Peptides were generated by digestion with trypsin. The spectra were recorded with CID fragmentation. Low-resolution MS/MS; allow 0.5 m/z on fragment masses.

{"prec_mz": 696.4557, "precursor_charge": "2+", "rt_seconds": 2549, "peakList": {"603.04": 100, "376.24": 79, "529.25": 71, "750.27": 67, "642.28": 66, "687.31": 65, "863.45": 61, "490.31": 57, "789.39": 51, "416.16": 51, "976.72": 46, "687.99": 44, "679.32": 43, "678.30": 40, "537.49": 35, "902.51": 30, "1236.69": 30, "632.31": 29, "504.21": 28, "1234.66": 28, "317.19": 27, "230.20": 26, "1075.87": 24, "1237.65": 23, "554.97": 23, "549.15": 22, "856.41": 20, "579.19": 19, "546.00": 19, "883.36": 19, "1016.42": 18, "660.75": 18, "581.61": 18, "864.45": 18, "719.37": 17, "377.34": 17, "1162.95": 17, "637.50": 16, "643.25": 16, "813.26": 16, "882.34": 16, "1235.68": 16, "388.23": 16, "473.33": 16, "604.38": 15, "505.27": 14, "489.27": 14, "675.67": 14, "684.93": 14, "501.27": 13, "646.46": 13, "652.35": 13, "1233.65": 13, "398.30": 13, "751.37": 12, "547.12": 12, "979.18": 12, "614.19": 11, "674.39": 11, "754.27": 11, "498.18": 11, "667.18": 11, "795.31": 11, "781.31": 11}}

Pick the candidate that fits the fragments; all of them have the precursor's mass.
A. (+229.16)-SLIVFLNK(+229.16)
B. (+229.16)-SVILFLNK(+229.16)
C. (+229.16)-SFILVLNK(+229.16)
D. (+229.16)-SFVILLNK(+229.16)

B. The counts of b and y ions that match are 10 for A, 15 for B, 8 for C and 8 for D.

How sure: 99%
What each peak is: 603.04 [y3] | 376.24 [y1] | 529.25 [b3] | 750.27 [y4] | 642.28 [b4] | 687.31 [parent-18^2+] | 863.45 [y5] | 490.31 [y2] | 789.39 [b5] | 416.16 [b2] | 976.72 [y6] | 902.51 [b6] | 317.19 [b1] | 1016.42 [b7] | 864.45 [y5 isotope] | 377.34 [y1 isotope] | 643.25 [b4 isotope] | 388.23 [a2] | 501.27 [a3] | 398.30 [b2-18] | 751.37 [y4 isotope]